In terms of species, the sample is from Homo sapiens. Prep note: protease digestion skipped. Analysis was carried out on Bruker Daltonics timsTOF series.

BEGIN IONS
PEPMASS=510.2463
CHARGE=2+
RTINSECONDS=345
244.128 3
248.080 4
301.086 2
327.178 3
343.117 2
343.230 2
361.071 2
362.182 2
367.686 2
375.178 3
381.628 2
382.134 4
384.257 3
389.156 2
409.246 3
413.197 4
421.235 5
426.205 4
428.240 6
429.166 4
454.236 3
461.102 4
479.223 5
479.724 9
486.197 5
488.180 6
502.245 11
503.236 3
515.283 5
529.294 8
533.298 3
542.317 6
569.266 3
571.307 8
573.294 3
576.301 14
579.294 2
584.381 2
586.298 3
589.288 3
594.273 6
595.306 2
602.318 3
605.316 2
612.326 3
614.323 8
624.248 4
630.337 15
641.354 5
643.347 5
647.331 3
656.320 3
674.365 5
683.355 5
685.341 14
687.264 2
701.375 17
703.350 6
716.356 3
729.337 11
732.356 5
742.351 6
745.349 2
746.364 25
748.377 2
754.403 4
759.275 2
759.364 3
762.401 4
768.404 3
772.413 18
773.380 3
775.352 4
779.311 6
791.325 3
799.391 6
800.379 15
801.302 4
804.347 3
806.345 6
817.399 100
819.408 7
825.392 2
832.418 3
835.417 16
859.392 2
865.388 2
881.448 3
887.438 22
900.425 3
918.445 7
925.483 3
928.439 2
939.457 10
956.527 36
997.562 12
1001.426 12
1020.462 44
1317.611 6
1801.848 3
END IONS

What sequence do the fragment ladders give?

A neutral mass of 1018.478 Da follows from the precursor at m/z 510.2463 with charge 2+.

y series read C-terminus first; origin at water plus a proton (19.018):
y2 248.080: +229.062 = a gap (could be D + N, in either order)
y 503.236: +255.156 = a gap (could be R + V, in either order)
y 746.364: +243.128 = a gap (could be D + K, or R + S, in either order)
y 817.399: +71.035 = A
y 918.445: +101.046 = T
Gap between the last y ion and the whole peptide (MH+): 101.04 = T

Here is the b series, read from the N-terminus and starting from a proton (1.007):
b 389.156: +388.149 = an unassigned stretch
b 630.337: +241.181 = a gap (could be K + L/I, in either order)
b 701.375: +71.038 = A
b 772.413: +71.038 = A
b 887.438: +115.025 = D
Mass difference, last b ion to MH+ minus H2O: 114.04 = N

Joining the ladders at b 389.156 and y 746.364: 115.03 = D
Joining the ladders at b 389.156 and y 503.236: 128.10 = K
Joining the ladders at b 630.337 and y 503.236: 113.08 = L/I

Peptide: TTADKIAADN | calculated mass: 1018.493 Da. These steps cannot tell L from I.

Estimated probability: 99%
Peak assignments: 817.399 y8 | 746.364 y7 | 887.438 b9 | 772.413 b8 | 701.375 b7 | 630.337 b6 | 800.379 y8-NH3 | 729.337 y7-NH3 | 918.445 y9 | 799.391 y8-H2O | 428.240 int ADKI | 683.355 b7-H2O | 248.080 y2 | 754.403 b8-H2O | 503.236 y5 | 900.425 y9-H2O | 612.326 b6-H2O | 384.257 int KIAA | 389.156 b4